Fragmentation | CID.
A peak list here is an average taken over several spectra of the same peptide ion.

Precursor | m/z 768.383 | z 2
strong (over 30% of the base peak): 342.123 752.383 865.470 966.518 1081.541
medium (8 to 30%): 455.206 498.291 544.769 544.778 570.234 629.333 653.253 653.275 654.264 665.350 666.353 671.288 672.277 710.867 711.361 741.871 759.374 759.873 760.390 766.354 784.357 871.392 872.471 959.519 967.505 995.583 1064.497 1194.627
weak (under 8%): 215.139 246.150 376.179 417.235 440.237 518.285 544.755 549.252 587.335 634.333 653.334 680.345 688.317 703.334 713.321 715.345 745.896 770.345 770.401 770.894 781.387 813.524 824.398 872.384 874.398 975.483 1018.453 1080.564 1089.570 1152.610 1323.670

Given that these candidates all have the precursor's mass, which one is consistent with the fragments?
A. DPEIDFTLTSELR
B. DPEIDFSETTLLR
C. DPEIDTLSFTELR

Chosen: C (DPEIDTLSFTELR). In terms of matched b and y ions, the counts are 9 for A, 8 for B and 17 for C.

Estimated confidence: 99%
Peak assignments: y3 = 417.235, y4 = 518.285, y5 = 665.350, y6 = 752.383, y7 = 865.470, y8 = 966.518, y9 = 1081.541, y10 = 1194.627, y11 = 1323.670, y12++ = 710.867, b3 = 342.123, b4 = 455.206, b5 = 570.234, b6 = 671.288, b7 = 784.357, b8 = 871.392, b9 = 1018.453, y9-NH3 = 1064.497, y11-H2O++ = 653.334, b6-H2O = 653.275, b7-H2O = 766.354, precursor-H2O++ = 759.374, precursor-NH3++ = 759.873, int TL = 215.139, y12++ isotope = 711.361, b8 isotope = 872.384, y8 isotope = 967.505